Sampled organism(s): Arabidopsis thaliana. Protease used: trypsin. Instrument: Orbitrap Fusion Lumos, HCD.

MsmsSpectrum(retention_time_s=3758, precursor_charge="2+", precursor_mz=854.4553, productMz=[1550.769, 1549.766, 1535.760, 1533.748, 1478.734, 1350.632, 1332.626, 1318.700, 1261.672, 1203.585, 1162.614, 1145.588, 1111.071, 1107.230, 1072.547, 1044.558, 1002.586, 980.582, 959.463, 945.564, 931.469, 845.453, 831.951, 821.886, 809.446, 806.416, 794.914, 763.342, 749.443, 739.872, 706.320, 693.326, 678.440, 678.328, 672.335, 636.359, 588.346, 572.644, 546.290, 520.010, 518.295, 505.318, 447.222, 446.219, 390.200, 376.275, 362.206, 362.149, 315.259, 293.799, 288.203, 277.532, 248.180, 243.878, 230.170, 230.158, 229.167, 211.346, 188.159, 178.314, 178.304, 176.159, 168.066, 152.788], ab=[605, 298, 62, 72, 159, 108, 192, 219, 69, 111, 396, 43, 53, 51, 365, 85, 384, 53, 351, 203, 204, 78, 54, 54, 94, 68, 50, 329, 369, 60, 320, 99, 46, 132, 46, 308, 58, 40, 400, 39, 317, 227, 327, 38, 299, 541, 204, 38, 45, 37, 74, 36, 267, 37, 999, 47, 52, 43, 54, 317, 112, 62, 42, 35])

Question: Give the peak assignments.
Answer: 230.170 cleaved tag, 362.206 a1, 376.275 y1, 390.200 b1, 447.222 b2, 505.318 y2, 518.295 a3, 546.290 b3, 636.359 y3, 678.328 a4, 706.320 b4, 749.443 y4, 763.342 b5, 845.453 precursor-H2O++, 931.469 a7, 945.564 y6, 959.463 b7, 1002.586 y7, 1044.558 a8, 1072.547 b8, 1145.588 y8-NH3, 1162.614 y8, 1203.585 b9, 1261.672 y9, 1318.700 y10, 1332.626 b10

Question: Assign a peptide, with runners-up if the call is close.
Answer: (+229.16)-C(+57.02)GVC(+57.02)GPVLMEK(+229.16) (almost certain)

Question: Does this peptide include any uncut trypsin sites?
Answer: Zero.

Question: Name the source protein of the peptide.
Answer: Sucrase/ferredoxin-like family protein (At3g27570, F4IWK4), residues 191 to 201 (not unique: other genes encoding it, 5).

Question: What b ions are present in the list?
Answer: b1, b2, b3, b4, b5, b7, b8, b9 and b10.

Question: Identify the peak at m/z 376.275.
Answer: What appears at m/z 376.275 is y1, namely the last residue (K), charge 1+.